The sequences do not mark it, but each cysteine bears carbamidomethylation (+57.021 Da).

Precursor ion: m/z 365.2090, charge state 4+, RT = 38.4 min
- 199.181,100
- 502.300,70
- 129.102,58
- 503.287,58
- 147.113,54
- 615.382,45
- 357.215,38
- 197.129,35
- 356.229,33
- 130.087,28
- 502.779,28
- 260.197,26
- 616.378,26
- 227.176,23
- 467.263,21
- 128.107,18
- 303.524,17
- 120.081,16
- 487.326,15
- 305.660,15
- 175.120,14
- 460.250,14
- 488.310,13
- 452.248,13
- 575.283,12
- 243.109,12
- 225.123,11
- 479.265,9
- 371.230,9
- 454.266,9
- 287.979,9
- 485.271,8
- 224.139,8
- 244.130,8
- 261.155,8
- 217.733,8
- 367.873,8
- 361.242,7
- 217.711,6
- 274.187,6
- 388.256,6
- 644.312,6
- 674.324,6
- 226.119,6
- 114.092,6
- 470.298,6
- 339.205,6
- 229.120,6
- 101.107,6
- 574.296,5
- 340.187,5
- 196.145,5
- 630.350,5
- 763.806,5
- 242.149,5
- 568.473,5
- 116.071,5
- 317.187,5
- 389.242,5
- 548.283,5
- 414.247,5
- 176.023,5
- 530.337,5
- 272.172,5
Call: KDIPAFRPGDTLK
Certainty: 99%
Molecular formula: C66H108N18O19 | Calculated mass: 1456.8038 Da | Intensity explained: 31% | Cleavages seen: 8 of 12 | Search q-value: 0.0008 | Precursor neutral mass: 1456.807 Da
Fragment assignments:
- 199.181,100 "unknown"
- 502.300,70 "unknown"
- 129.102,58 "y1-H2O"
- 503.287,58 "unknown"
- 147.113,54 "y1"
- 615.382,45 "unknown"
- 357.215,38 "b3"
- 197.129,35 "unknown"
- 356.229,33 "unknown"
- 130.087,28 "y1-NH3"
- 502.779,28 "y9++"
- 260.197,26 "y2"
- 616.378,26 "unknown"
- 227.176,23 "unknown"
- 467.263,21 "y8++"
- 128.107,18 "unknown"
- 303.524,17 "unknown"
- 120.081,16 "imm F"
- 487.326,15 "unknown"
- 305.660,15 "unknown"
- 175.120,14 "unknown"
- 460.250,14 "unknown"
- 488.310,13 "unknown"
- 452.248,13 "unknown"
- 575.283,12 "unknown"
- 243.109,12 "unknown"
- 225.123,11 "unknown"
- 479.265,9 "unknown"
- 371.230,9 "unknown"
- 454.266,9 "b4"
- 287.979,9 "unknown"
- 485.271,8 "unknown"
- 224.139,8 "unknown"
- 244.130,8 "b2"
- 261.155,8 "unknown"
- 217.733,8 "unknown"
- 367.873,8 "y10+++"
- 361.242,7 "y3"
- 217.711,6 "unknown"
- 274.187,6 "unknown"
- 388.256,6 "unknown"
- 644.312,6 "unknown"
- 674.324,6 "unknown"
- 226.119,6 "b2-H2O"
- 114.092,6 "unknown"
- 470.298,6 "unknown"
- 339.205,6 "b3-H2O"
- 229.120,6 "unknown"
- 101.107,6 "a1"
- 574.296,5 "unknown"
- 340.187,5 "b3-NH3"
- 196.145,5 "unknown"
- 630.350,5 "y6"
- 763.806,5 "unknown"
- 242.149,5 "unknown"
- 568.473,5 "unknown"
- 116.071,5 "unknown"
- 317.187,5 "unknown"
- 389.242,5 "unknown"
- 548.283,5 "unknown"
- 414.247,5 "unknown"
- 176.023,5 "unknown"
- 530.337,5 "unknown"
- 272.172,5 "unknown"

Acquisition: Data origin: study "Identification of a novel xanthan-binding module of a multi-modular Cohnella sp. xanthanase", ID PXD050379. The sample analysed here came from Cohnella sp. The sample: strain: 56 VKM B-36720; genome: JAZDQE000000000; material: culture supernatant (secretome); extract: in-gel tryptic digest. Proteolysis: trypsin. The mass spectrometer used was Q Exactive HF, with HCD as the fragmentation method.